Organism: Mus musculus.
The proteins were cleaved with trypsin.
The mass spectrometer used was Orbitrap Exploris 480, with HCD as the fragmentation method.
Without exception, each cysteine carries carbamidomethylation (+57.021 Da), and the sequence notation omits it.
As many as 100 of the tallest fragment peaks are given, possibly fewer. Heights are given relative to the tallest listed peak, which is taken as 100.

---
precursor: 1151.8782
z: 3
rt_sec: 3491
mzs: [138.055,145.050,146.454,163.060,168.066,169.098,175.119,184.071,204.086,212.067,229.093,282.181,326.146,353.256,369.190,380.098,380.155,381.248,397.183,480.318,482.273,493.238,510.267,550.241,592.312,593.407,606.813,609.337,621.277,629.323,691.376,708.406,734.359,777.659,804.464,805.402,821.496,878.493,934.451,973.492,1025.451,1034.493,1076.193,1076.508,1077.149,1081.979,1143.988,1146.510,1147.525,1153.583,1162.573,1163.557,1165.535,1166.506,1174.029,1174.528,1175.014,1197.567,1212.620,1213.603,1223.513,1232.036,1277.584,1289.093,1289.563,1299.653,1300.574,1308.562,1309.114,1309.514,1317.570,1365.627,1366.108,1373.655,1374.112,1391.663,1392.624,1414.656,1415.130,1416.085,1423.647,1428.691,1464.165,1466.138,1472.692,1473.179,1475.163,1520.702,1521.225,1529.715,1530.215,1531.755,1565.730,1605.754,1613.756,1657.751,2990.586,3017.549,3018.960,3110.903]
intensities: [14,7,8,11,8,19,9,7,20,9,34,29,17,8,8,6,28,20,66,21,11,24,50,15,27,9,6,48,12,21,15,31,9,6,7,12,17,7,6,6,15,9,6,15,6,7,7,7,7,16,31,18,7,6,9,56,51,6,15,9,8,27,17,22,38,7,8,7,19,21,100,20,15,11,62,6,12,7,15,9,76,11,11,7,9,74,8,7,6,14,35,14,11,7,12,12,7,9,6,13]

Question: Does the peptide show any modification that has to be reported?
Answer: Yes, it has deamidation on N20.

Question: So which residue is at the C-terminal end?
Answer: Residue: arginine (R).

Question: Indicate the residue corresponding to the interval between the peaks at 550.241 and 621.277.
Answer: A gap of 71.036 fits alanine (A), residue mass 71.037.

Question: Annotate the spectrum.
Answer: 175.119: y1 +R | 550.241: y4 +SCQ | 621.277: y5 +A | 734.359: y6 +L | 805.402: y7 +A | 1034.493: y9 +TQ | 1162.573: y11 +GA | 1277.584: y12 +D | 1392.624: y13 +N(deam) | 1520.702: y14 +Q | 1657.751: y15 +H | 1025.451: y18++ +NYD | 1081.979: y19++ +I | 1174.528: y21++ +GQ | 1472.692: y27++ | 229.093: b2 +NN | 326.146: b3 +P | 397.183: b4 +A | 510.267: b5 +I | 609.337: b6 +V | 708.406: b7 +V | 821.496: b8 +I | 878.493: b9 +G | 1165.535: y21-H2O++ | 1308.562: y24-NH3++ | 1414.656: y26-NH3++ | 1464.165: y27-NH3++ | 212.067: b2-NH3 | 380.155: b4-NH3 | 493.238: b5-NH3 | 592.312: b6-NH3 | 691.376: b7-NH3 | 804.464: b8-NH3 | 369.190: a4 | 482.273: a5 | 282.181: internal-PAI | 381.248: internal-PAIV | 480.318: internal-PAIVV | 593.407: internal-PAIVVI

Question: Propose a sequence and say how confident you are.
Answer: NNPAIVVIGNNGQINYDHQN(deam)DGATQALASCQR
Certainty: 0.98
Other candidates: none close

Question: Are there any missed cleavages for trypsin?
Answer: It has none.

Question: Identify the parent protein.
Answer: Protein ERGIC-53 (Lman1, Q9D0F3), residues 169 to 200.